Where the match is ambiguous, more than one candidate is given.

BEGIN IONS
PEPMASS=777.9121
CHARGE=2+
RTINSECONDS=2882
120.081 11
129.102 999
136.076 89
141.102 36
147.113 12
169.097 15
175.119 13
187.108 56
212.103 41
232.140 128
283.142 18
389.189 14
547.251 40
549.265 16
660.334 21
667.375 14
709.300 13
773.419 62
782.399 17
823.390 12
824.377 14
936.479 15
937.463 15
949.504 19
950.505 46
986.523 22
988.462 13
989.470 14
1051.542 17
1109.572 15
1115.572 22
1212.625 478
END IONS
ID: DVKPENVLLAEDGR
Confidence: near certain
Other contenders: none in contention
Formula: C66H111N19O24
Error: +3.0 ppm
Cleavages seen: 8 of 13
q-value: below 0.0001
Measured neutral mass: 1553.810 Da
Order taken from the database: D1-K3, N6-V7, A10-D12
Annotation:
ion	m/z
y1	175.119
y2	232.140
y5	547.251
y6	660.334
y7	773.419
y9	986.523
y10	1115.572
y11	1212.625
b7	782.399
a2	187.108

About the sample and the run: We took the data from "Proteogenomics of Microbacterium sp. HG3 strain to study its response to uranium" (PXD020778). The sample originates from Microbacterium sp. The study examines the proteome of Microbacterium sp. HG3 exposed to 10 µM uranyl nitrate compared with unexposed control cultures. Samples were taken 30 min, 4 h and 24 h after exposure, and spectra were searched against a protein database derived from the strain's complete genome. Experimental condition: strain: HG3. Digestion of the proteins employed trypsin. MS used: Q Exactive HF.